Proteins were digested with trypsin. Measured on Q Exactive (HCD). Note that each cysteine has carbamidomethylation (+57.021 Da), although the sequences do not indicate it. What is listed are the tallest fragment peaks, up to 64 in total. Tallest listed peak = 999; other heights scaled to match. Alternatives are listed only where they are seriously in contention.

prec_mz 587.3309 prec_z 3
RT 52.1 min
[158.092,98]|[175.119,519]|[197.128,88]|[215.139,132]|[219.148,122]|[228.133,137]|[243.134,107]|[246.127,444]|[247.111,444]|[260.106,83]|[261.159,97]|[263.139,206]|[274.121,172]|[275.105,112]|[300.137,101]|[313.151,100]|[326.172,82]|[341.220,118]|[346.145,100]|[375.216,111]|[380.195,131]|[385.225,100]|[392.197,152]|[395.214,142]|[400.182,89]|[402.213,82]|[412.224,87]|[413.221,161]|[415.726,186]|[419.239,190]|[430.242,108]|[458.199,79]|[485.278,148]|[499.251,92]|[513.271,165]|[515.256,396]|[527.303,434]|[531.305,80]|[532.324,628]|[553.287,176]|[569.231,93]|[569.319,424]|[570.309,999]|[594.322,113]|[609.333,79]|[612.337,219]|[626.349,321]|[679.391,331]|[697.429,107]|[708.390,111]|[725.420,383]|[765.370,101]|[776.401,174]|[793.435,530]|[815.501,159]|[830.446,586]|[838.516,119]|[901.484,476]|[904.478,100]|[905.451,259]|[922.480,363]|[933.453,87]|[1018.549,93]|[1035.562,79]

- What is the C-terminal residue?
  The residue is phenylalanine (F).

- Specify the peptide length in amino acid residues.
  Residue count: 15.

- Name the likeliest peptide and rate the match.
  VPTNSLLIENFLRPF
Conf.: high

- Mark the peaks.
  263.139 y(2) | 419.239 y(3) | 532.324 y(4) | 679.391 y(5) | 793.435 y(6) | 922.480 y(7) | 1035.562 y(8) | 197.128 b(2) | 499.251 b(5) | 612.337 b(6) | 725.420 b(7) | 402.213 y(3)-NH3 | 776.401 y(6)-NH3 | 905.451 y(7)-NH3 | 594.322 b(6)-H2O | 708.390 b(7)-NH3 | 313.151 PTN internal | 400.182 PTNS internal | 531.305 NFLR internal | 626.349 PTNSLL internal

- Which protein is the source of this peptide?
  Uncharacterized protein LOC104239460 isoform X1 (LOC104239460, A0A1U7XZI6, Nicotiana sylvestris), residues 627 to 641; it is shared, with other genes numbering 4.

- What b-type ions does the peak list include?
  b2, b5, b6 and b7.

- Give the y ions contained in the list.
  y2, y3, y4, y5, y6, y7 and y8.